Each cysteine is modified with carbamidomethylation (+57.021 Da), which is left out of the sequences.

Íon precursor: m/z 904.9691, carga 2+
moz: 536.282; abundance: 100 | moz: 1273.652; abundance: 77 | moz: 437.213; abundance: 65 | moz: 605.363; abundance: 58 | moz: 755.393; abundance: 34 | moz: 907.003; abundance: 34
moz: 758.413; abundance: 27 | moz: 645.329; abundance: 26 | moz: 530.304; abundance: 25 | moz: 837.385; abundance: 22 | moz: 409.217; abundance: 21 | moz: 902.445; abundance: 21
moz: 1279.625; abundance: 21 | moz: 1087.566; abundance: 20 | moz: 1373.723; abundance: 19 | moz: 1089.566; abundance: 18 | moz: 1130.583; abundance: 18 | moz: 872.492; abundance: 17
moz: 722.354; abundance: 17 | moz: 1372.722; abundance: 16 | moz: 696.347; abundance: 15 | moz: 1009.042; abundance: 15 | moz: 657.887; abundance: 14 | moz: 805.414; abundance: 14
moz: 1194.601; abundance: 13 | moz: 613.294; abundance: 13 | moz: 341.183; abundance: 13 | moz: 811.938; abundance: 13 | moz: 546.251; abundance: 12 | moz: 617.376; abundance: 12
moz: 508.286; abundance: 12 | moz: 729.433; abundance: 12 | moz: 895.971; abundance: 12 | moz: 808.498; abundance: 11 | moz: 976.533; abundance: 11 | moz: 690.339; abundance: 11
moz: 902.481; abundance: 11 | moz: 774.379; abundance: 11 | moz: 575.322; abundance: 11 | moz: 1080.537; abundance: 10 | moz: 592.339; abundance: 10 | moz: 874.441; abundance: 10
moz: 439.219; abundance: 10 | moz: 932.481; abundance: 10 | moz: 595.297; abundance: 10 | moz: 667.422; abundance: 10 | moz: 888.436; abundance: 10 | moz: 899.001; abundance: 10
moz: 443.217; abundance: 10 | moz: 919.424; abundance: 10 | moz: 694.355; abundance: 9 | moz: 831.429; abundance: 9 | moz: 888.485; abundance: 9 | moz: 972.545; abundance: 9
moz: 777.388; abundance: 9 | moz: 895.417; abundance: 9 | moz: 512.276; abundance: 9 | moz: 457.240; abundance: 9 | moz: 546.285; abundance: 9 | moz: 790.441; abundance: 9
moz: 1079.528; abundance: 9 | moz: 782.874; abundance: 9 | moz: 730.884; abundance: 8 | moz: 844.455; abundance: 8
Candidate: GELHVWDTLLDANVAR (0.99)
Chemical formula: C80H125N23O25
Monoisotopic mass: 1807.9217 Da
Mass error: +1.1 ppm
Matched intensity: 48%
Backbone bonds with an ion: 9 of 15
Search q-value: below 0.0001
Order not fixed by the main ion series: G1-E2, T8-L9, A12-R16
Assigned peaks: 409.217 -> a4+; 437.213 -> b4+; 508.286 -> a5+; 530.304 -> y5+; 536.282 -> b5+; 645.329 -> y6+; 722.354 -> b6+; 755.393 -> y13++; 758.413 -> y7+; 811.938 -> y14++; 837.385 -> b7+; 895.971 -> precursor-H2O++; 972.545 -> y9+; 1087.566 -> y10+; 1273.652 -> y11+; 1279.625 -> b11+; 1372.722 -> y12+; 1373.723 -> y12+ isotope

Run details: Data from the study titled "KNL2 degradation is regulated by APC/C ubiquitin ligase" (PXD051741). In terms of species, the sample is from Arabidopsis thaliana. Recorded for this sample: extract: IgG bead affinity purification, in-gel tryptic digest. The protease here was trypsin. The instrument in this experiment was maXis.